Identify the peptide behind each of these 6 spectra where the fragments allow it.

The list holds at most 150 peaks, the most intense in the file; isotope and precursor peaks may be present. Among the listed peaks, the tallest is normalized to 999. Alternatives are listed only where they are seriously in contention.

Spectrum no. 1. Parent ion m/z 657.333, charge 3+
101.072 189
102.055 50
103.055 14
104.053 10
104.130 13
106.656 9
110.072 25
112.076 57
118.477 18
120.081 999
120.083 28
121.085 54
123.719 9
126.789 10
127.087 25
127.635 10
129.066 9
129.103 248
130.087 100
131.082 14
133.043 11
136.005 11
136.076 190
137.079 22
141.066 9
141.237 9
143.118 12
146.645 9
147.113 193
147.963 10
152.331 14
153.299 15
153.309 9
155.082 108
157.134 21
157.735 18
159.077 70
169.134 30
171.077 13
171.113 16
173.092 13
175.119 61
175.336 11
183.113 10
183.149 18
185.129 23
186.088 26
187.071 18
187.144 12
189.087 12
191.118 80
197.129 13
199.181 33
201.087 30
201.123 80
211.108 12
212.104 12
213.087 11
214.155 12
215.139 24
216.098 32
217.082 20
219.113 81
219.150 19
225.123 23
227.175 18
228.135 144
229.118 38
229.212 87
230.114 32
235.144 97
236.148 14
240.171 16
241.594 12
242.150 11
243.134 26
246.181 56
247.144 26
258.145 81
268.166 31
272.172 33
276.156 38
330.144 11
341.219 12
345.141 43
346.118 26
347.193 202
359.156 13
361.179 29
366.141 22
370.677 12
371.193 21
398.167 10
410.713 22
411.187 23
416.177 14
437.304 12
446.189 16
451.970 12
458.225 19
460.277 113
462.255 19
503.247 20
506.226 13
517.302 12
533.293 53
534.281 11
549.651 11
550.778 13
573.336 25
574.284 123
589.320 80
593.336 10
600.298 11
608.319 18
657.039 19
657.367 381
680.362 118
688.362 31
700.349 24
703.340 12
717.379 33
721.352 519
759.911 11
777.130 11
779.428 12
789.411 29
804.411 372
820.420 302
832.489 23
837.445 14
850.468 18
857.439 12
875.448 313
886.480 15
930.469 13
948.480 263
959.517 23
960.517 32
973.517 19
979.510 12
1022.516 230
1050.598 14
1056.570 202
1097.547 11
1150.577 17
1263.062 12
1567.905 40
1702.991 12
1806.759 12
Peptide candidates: {"GDRIVNTPFQVLMNSEK with a sodium ion in place of a proton (+21.982 Da); the site is not settled": 0.35}
Neutral mass: 1968.977 Da
Annotated peaks:
* 120.081 = immonium F
* 721.352 = y6
* 804.411 = b14^2
* 875.448 = b8
* 820.420 = y7
* 948.480 = y8
* 129.103 = y1-H2O
* 1022.516 = b9
* 147.113 = y1
* 101.072 = immonium Q
* 228.135 = QV internal
* 130.087 = y1-NH3
* 258.145 = y2-H2O
* 121.085 = immonium F iso1
* 102.055 = immonium E
* 276.156 = y2
* 216.098 = NT internal
* 230.114 = y4-H2O^2
* 361.179 = y6^2
* 410.713 = y7^2
* 503.247 = b9-NH3^2
* 217.082 = SE internal
* 1150.577 = b10
* 173.092 = y3-H2O^2
* 930.469 = y8-H2O
* 189.087 = SE-CO internal
* 703.340 = y6-H2O
* 857.439 = b8-H2O
* 341.219 = QVL internal
* 104.053 = immonium M

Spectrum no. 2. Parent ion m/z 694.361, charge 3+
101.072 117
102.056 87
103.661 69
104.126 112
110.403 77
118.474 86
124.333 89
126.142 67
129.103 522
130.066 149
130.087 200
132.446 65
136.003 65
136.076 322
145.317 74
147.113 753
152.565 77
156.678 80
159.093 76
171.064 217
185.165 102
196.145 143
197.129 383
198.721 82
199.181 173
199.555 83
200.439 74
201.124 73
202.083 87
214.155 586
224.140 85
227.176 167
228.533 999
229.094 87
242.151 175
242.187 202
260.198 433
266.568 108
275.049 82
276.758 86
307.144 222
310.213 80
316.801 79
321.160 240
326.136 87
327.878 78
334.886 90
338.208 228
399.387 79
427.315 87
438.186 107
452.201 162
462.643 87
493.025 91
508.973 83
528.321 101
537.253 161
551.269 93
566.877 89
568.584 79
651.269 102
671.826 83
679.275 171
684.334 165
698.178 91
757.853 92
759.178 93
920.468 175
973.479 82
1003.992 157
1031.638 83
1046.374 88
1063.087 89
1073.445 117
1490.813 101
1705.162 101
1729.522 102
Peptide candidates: {"QLILVGDHC[+57.0215]QLGPVVMC[+71.0371]K": 0.40}
Neutral mass: 2080.061 Da
Annotated peaks:
* 147.113 = y1
* 214.155 = a2
* 129.103 = y1-H2O
* 321.160 = y2
* 338.208 = b3-NH3
* 130.087 = y1-NH3
* 920.468 = y16^2
* 242.151 = b2
* 452.201 = y3
* 101.072 = a1
* 551.269 = y4
* 757.853 = y13^2
* 224.140 = b2-H2O
* 671.826 = y11^2

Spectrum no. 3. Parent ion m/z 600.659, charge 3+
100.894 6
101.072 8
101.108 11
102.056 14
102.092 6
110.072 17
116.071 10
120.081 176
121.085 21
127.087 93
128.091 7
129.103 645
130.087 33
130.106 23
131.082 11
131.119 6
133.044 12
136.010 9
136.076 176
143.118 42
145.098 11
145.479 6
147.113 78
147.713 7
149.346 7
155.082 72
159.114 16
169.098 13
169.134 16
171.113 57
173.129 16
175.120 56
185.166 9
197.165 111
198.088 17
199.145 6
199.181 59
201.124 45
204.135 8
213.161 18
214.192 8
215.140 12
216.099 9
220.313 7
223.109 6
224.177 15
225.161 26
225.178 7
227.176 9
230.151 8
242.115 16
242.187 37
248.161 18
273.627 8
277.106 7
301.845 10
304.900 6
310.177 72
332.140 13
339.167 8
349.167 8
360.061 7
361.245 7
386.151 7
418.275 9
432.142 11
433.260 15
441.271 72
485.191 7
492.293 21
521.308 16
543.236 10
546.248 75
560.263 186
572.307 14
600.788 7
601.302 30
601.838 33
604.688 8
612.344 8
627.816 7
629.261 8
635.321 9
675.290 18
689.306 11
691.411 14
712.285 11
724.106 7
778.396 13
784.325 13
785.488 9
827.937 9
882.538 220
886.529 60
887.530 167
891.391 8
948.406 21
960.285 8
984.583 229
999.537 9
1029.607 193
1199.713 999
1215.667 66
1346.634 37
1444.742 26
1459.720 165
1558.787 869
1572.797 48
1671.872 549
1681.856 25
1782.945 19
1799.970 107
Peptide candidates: {"KIVLRLEC[+57.0215]VEPNC[+71.0371]R": 0.75}
Neutral mass: 1798.955 Da
Annotated peaks:
* 1558.787 = y12
* 1671.872 = y13
* 560.263 = y4
* 1459.720 = y11
* 1799.970 = p
* 175.120 = y1
* 242.187 = b2
* 1346.634 = y10
* 225.161 = b2-NH3
* 948.406 = y7
* 224.177 = b2-H2O
* 102.056 = immonium E
* 332.140 = y2-NH3
* 133.044 = immonium C(cam)
* 101.108 = a1
* 689.306 = y5
* 543.236 = y4-NH3
* 418.275 = b7-NH3^2
* 612.344 = b10-NH3^2
* 349.167 = y2
* 214.192 = a2
* 386.151 = PNC[+71.0371] internal

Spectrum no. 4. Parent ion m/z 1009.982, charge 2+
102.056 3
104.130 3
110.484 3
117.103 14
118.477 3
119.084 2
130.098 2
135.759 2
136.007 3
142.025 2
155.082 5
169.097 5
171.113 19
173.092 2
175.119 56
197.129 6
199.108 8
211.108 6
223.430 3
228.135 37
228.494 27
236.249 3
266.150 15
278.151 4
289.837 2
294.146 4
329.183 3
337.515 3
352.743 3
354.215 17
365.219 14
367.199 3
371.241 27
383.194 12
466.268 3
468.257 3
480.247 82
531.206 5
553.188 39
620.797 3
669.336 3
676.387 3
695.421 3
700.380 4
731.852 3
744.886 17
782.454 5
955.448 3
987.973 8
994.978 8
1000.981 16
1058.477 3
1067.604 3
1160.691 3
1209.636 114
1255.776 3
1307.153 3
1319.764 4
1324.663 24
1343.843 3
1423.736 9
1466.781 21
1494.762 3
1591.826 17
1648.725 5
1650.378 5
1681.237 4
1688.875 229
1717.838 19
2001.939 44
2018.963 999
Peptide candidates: {"ATENDIYNFFSPLNPVR plus a sodium ion in place of a proton (+21.982 Da), site not determined": 0.40}
Neutral mass: 2017.949 Da
Annotated peaks:
* 2018.963 = p
* 175.119 = y1
* 553.188 = b5
* 371.241 = y3
* 1466.781 = y12
* 1717.838 = y14
* 354.215 = y3-NH3
* 1000.981 = p-H2O^2
* 155.082 = b2-H2O
* 1648.725 = b14
* 782.454 = y7
* 468.257 = y4-NH3
* 695.421 = y6
* 102.056 = immonium E
* 173.092 = b2

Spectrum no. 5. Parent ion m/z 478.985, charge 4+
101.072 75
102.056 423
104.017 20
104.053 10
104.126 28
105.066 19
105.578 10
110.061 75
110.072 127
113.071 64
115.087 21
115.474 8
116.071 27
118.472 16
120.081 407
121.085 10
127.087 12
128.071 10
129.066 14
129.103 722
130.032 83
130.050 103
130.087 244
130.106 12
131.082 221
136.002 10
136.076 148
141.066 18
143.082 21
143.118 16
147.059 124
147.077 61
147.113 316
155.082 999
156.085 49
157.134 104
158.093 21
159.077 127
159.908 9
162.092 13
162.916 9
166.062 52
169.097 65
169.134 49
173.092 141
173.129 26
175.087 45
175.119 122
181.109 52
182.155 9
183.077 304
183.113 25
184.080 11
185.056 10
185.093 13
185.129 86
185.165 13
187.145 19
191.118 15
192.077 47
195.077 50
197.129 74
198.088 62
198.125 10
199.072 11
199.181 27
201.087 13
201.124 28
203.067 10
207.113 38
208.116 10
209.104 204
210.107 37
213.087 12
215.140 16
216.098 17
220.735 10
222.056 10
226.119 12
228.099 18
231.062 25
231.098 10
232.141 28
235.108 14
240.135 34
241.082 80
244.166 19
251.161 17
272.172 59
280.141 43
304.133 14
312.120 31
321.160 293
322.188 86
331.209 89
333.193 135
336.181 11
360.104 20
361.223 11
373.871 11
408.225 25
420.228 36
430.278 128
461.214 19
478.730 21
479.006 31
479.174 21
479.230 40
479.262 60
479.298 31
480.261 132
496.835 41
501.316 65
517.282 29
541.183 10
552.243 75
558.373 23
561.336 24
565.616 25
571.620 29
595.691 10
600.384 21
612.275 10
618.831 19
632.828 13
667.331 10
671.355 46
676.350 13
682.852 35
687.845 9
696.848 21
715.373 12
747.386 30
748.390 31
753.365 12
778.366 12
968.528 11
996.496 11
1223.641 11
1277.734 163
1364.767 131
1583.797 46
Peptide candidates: {"EAEEENRDRIPGPVC[+71.0371]K": 0.40}
Neutral mass: 1911.911 Da
Annotated peaks:
* 129.103 = y1-H2O
* 102.056 = a1
* 147.113 = y1
* 183.077 = b2-H2O
* 321.160 = y2
* 130.087 = y1-NH3
* 173.092 = a2
* 671.355 = y6
* 1583.797 = y13
* 420.228 = y3
* 312.120 = b3-H2O
* 517.282 = y4
* 571.620 = y14^3
* 304.133 = y2-NH3
* 201.087 = b2
* 184.080 = b2-H2O iso1
* 336.181 = y6^2

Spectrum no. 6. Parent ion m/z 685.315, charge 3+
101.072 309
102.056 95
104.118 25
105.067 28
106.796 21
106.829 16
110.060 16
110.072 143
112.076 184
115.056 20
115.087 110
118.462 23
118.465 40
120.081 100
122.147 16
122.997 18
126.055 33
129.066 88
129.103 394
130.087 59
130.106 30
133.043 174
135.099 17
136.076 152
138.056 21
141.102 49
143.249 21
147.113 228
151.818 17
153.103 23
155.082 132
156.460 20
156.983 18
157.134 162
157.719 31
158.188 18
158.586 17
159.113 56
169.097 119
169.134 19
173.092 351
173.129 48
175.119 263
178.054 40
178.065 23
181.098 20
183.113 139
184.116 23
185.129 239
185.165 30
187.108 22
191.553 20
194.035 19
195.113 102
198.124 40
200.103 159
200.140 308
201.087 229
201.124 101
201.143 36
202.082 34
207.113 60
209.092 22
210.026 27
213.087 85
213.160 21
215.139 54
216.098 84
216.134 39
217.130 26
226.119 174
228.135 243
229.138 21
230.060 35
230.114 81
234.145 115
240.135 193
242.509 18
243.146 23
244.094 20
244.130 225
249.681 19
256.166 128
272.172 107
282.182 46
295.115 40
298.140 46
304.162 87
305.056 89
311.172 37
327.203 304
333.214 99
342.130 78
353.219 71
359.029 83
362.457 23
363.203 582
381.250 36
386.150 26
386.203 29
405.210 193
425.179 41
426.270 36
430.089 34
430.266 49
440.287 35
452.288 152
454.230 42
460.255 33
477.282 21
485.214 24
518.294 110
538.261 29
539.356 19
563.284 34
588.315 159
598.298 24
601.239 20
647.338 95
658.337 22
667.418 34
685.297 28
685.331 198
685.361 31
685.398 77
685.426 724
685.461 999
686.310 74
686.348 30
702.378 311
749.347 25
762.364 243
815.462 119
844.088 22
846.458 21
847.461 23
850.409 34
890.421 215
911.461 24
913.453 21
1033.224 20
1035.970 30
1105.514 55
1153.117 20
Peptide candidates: {"AEPPPAPQC[+57.0215]SQQDELTER selected as M+1": 0.99}
PTMs: carbamidomethylation on C9
Species: Mus musculus
Neutral mass: 2052.923 Da (M+1 peak)
Annotated peaks:
* 173.092 = a2
* 101.072 = immonium Q
* 175.119 = y1
* 762.364 = y6
* 201.087 = b2
* 890.421 = y7
* 405.210 = y3
* 133.043 = immonium C(cam)
* 518.294 = y4
* 102.056 = immonium E
* 647.338 = y5
* 304.162 = y2
* 1105.514 = y9
* 298.140 = b3
* 563.284 = b6

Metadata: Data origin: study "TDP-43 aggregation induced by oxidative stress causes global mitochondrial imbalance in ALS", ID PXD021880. The specimen is from Mus musculus. Digestion enzyme: trypsin. Acquisition instrument: Q Exactive HF. Fragment peaks have been charge-reduced to 1+ wherever their charge could be determined.